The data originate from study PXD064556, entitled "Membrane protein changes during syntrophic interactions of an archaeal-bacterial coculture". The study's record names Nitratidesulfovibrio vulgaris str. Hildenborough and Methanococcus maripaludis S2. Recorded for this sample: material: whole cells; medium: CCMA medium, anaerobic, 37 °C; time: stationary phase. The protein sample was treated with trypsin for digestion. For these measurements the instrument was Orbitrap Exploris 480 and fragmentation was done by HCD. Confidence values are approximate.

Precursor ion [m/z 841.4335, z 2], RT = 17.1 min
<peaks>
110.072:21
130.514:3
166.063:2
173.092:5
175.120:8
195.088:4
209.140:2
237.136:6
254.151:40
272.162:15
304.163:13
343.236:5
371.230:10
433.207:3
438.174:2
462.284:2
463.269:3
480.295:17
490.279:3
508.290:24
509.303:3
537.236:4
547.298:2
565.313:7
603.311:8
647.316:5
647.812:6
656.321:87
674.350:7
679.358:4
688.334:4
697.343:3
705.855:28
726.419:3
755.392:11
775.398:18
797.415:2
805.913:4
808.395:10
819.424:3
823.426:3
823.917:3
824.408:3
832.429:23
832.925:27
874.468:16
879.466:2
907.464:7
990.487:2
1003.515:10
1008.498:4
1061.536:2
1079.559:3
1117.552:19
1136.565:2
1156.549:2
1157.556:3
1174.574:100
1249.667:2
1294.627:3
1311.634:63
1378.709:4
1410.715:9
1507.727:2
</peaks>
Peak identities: 175.12 (y1 +R) | 304.16 (y2 +E) | 433.21 (y3 +E) | 603.31 (y5 +GL) | 674.35 (y6 +A) | 775.40 (y7 +T) | 874.47 (y8 +V) | 1003.52 (y9 +E) | 1117.55 (y10 +N) | 1174.57 (y11 +G) | 1311.63 (y12 +H) | 656.32 (y12(2+)) | 1410.72 (y13 +V) | 705.86 (y13(2+)) | 755.39 (y14(2+) +V) | 805.91 (y15(2+) +T) | 173.09 (b2 +AT) | 272.16 (b3 +V) | 371.23 (b4 +V) | 508.29 (b5 +H) | 565.31 (b6 +G) | 679.36 (b7 +N) | 808.40 (b8 +E) | 907.46 (b9 +V) | 1079.56 (b11 +TA) | 1136.57 (b12 +G) | 1249.67 (b13 +L) | 1378.71 (b14 +E) | 1507.73 (b15 +E) | 1157.56 (y11-NH3) | 647.32 (y12-H2O(2+)) | 647.81 (y12-NH3(2+)) | 697.34 (y13-NH3(2+)) | 254.15 (b3-H2O) | 490.28 (b5-H2O) | 547.30 (b6-H2O) | 1061.54 (b11-H2O) | 343.24 (a4) | 480.30 (a5) | 879.47 (a9) | 832.43 (precursor-H2O(2+)) | 832.93 (precursor-NH3(2+)) | 195.09 (internal-HG) | 209.14 (internal-VH-CO) | 237.14 (internal-VH) | 438.17 (internal-HGNE) | 110.07 (Imm-H)
Best match: ATVVHGNEVTAGLEER (confidence 99%)
Chemical formula: C70H116N22O26; Calculated monoisotopic mass: 1680.8431 Da; Mass error: +5.5 ppm; Share of listed intensity explained: 93%; Bonds covered: 15 of 15; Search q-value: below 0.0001; Protein match: CheA signal transduction histidine kinase (DVU_3172, Q725K1); Protein positions: 543-558